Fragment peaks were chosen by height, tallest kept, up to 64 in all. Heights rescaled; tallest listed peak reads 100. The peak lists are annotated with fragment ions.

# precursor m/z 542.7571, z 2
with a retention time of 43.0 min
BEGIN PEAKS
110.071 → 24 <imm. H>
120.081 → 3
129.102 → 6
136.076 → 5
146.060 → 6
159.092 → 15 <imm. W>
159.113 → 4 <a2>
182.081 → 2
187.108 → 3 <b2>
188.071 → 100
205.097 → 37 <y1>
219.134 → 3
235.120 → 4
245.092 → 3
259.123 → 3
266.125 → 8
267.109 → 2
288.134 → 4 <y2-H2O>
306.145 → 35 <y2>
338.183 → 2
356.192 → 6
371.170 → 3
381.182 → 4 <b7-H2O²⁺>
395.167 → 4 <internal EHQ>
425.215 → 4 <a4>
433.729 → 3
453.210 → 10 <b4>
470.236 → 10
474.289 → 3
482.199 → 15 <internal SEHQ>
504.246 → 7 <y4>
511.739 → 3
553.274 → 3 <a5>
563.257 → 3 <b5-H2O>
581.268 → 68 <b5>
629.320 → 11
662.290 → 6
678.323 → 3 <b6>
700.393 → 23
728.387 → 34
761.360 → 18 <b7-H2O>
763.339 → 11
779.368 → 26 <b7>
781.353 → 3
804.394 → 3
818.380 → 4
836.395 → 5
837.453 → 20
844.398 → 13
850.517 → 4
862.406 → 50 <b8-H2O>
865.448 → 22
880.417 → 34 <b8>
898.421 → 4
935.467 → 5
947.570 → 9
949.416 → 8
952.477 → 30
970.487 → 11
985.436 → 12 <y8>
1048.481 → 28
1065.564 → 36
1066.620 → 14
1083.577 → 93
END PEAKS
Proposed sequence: VSEHQPTTW (0.99)
Molecular formula: C48H69N13O16 | Calculated monoisotopic mass: 1083.4985 Da | Mass error: +1.0 ppm | Cleavages seen: 7 of 8 | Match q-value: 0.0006 | Precursor neutral mass: 1083.500 Da | Order not fixed by the main ion series: E3-H4

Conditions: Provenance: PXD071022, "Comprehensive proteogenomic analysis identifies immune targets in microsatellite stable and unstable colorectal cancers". The sample is from Homo sapiens. Sample conditions: material: primary tumor tissue (colon); clinical group: colorectal adenocarcinoma; extract: HLA class I peptides (W6/32 immunoprecipitation). Protease treatment was omitted before the peptides were measured. Spectra were acquired on Orbitrap Ascend.